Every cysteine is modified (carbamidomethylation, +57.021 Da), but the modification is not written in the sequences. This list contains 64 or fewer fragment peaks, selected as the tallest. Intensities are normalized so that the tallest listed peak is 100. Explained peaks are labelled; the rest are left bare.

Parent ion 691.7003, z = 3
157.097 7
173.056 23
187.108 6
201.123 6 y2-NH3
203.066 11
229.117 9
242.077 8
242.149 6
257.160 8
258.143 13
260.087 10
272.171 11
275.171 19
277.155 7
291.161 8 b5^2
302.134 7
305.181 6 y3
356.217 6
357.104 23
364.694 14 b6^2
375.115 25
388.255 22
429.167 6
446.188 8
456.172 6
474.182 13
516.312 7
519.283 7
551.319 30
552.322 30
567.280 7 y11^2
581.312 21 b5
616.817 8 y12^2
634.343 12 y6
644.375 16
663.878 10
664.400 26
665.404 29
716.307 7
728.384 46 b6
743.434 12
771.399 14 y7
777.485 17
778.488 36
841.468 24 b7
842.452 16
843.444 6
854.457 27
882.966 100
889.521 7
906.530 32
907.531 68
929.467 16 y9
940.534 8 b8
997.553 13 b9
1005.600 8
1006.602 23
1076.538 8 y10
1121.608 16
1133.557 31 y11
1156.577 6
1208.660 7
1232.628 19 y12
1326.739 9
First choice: RVNPNFIVGFSAHSLESAK (prob. 99%)
Modifications: none
Molecular formula: C93H145N27O27
Calculated monoisotopic mass: 2072.0803 Da
Precursor mass error: -0.6 ppm
Matched intensity: 24%
Cleavages seen: 9 of 18
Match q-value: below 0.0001
Residues whose order the peaks leave open: R1-N5, S11-A12, S14-E16, S17-K19
Probable second peptide in the scan: GDSDVEILYLQK, 2+, precursor 690.36. Ions: 173.056 b2, 260.087 b3, 275.171 y2, 375.115 b4, 388.255 y3, 474.182 b5, 551.319 y4, 664.400 y5, 716.307 b7, 777.485 y6, 906.530 y7, 1005.600 y8

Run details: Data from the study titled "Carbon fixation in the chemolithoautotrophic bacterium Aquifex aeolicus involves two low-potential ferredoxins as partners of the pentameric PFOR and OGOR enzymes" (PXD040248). Taxon: Aquifex aeolicus. Experimental condition: strain: VF5; material: cells; medium: SME mineral medium with H2/CO2 and thiosulfate; time: late exponential phase; extract: soluble fraction. Cleavage enzyme: trypsin. Fragmentation by HCD; spectra measured on Q Exactive.